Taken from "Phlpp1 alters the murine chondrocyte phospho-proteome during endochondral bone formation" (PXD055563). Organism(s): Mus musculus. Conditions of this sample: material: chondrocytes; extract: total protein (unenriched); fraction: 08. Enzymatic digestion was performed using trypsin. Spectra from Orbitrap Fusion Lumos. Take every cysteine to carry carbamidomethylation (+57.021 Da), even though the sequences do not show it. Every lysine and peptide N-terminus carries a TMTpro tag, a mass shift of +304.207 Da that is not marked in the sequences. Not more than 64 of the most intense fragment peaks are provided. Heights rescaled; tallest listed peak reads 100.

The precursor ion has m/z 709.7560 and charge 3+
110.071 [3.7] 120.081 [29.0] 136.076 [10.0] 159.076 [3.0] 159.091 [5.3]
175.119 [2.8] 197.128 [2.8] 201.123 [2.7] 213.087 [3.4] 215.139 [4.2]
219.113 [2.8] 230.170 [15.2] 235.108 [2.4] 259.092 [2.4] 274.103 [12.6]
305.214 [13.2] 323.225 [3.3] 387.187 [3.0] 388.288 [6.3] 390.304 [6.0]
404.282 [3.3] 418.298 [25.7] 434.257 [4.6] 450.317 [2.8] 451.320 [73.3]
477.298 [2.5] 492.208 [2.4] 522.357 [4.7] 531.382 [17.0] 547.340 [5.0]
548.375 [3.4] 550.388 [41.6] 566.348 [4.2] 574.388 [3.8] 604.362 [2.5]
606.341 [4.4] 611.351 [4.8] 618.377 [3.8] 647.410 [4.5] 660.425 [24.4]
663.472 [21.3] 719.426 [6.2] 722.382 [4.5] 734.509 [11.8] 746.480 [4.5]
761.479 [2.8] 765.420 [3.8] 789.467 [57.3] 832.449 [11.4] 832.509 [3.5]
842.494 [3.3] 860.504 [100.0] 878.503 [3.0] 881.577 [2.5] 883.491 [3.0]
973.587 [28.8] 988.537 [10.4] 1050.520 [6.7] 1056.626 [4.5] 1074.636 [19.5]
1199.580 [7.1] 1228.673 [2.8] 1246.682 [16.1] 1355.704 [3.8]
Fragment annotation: 451.320 y1 +K; 550.388 y2 +V; 663.472 y3 +L; 734.509 y4 +A; 881.577 y5 +F; 418.298 b1 +I; 531.382 b2 +L; 660.425 b3 +E; 789.467 b4 +E; 860.504 b5 +A; 973.587 b6 +I; 1074.636 b7 +T; 1246.682 b9 +GD; 842.494 b5-H2O; 1056.626 b7-H2O; 1228.673 b9-H2O; 390.304 a1; 832.509 a5; 159.076 int(TG); 197.128 int(IT-H2O); 215.139 int(IT); 219.113 int(FA); 259.092 int(EE); 274.103 int(TGD); 387.187 int(ITGD); 120.081 Imm-F; 305.214 cleaved tag
Proposed sequence: ILEEAITGDFALVK (prob. 0.99)
Elemental formula: C86[13C]14H165N17[15N]4O28
Precursor mass error: -1.0 ppm
Bond coverage: 12 of 13
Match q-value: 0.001
Protein's organism: Mus musculus
Peptide ends: one end was not made by the enzyme